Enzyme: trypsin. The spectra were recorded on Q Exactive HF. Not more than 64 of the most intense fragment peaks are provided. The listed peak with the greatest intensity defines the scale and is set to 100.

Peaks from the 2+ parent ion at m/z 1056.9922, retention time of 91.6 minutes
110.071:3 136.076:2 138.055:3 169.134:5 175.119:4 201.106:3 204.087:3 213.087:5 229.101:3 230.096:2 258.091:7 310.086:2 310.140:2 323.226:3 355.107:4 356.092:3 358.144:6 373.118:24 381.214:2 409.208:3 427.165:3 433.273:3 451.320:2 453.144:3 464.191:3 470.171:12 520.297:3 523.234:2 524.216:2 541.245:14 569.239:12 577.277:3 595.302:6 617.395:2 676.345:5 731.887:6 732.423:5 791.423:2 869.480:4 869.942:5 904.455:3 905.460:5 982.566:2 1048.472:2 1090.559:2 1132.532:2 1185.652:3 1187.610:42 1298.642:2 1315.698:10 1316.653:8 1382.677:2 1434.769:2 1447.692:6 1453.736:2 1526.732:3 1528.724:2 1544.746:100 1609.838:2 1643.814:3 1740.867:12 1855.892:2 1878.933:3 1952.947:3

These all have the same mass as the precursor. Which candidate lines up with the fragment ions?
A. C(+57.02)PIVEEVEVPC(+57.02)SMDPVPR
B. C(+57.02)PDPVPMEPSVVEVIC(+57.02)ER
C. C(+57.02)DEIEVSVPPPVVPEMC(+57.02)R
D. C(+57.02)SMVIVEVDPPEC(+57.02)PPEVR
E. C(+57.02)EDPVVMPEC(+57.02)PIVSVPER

Answer B: C(+57.02)PDPVPMEPSVVEVIC(+57.02)ER. b and y ions matched: 4 for A, 18 for B, 2 for C, 2 for D and 2 for E.

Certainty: 99%
Fragment ions:
y1 +R 175.119
y3 +C(+57.02)E 464.191
y4 +I 577.277
y5 +V 676.345
y7 +VE 904.455
y9 +SV 1090.559
y10 +P 1187.610
y11 +E 1316.653
y12 +M 1447.692
y13 +P 1544.746
y14 +V 1643.814
y15 +P 1740.867
y16 +D 1855.892
y17 +P 1952.947
b2 +C(+57.02)P 258.091
b3 +D 373.118
b4 +P 470.171
b5 +V 569.239
y11-H2O 1298.642
y13-H2O 1526.732
b3-H2O 355.107
a2 230.096
a5 541.245
prec-NH3^2 1048.472
internal PM-CO 201.106
internal PD 213.087
internal PM 229.101
internal PDP 310.140
internal PME 358.144
internal PDPV 409.208